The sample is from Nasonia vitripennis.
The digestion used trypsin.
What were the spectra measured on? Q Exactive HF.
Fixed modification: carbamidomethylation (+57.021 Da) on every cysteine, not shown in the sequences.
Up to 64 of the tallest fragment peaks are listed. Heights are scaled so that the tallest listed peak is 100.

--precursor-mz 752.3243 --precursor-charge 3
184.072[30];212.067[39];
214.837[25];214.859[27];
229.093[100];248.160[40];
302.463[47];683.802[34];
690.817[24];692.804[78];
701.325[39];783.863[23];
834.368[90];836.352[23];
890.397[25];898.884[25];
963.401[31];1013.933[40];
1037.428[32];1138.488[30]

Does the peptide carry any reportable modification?
No, none.

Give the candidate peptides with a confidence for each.
1) NNTEETGENKTNSGDSEAETK [confident]

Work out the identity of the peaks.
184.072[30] unassigned;212.067[39] b2-17;
214.837[25] unassigned;214.859[27] unassigned;
229.093[100] b2;248.160[40] y2;
302.463[47] unassigned;683.802[34] unassigned;
690.817[24] y13^2;692.804[78] unassigned;
701.325[39] unassigned;783.863[23] y15^2;
834.368[90] y16^2;836.352[23] y8;
890.397[25] unassigned;898.884[25] y17^2;
963.401[31] y18^2;1013.933[40] y19^2;
1037.428[32] y10;1138.488[30] y11

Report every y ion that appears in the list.
y2, y8, y10, y11, y13, y15, y16, y17, y18 and y19.

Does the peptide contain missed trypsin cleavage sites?
1 altogether: after K10.

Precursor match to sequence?
Calculated m/z: 752.3229; error: +1.8 ppm.

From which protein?
Hypoxia up-regulated protein 1 (A0A7M7H442), residues 872 to 892 (shared; other genes: 2).